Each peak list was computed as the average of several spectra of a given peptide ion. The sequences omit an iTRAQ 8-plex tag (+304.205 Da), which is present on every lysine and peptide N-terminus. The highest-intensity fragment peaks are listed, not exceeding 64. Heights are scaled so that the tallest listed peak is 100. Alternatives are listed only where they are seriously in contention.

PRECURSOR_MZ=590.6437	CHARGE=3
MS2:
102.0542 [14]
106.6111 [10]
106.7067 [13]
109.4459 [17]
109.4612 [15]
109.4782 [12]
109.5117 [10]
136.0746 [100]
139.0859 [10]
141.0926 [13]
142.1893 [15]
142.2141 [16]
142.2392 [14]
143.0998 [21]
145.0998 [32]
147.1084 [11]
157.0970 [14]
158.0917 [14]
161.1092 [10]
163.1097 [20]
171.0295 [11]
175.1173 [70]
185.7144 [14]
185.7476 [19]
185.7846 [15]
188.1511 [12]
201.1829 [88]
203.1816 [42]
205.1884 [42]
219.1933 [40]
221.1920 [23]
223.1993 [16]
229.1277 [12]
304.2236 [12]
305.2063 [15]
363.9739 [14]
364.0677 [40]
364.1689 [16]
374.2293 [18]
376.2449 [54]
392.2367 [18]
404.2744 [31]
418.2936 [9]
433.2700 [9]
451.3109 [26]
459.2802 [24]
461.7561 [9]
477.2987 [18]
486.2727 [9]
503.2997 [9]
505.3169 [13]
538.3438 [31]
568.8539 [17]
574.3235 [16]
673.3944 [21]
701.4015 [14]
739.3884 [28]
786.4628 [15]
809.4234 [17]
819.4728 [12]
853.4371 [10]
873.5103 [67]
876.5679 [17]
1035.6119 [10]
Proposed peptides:
1. ATFDNSEYSK, 99%
PTMs: only the fixed ones | Chemical formula: C64[13C]14H120N18[15N]2O26 | Calculated monoisotopic mass: 1768.9093 Da | Share of listed intensity explained: 24% | Protein's organism: Arabidopsis thaliana | Order not fixed by the main ion series: F3-D4, S6-E7
Annotated peaks: 102.05 [imm. E]; 136.07 [imm. Y]; 305.21 [tag ion]; 376.24 [b1]; 451.31 [y1]; 459.28 [b2-H2O]; 477.30 [b2]; 538.34 [y2]; 701.40 [y3]; 739.39 [b4]; 853.44 [b5]

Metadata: This sample is of Arabidopsis thaliana origin. Dissociation method: HCD.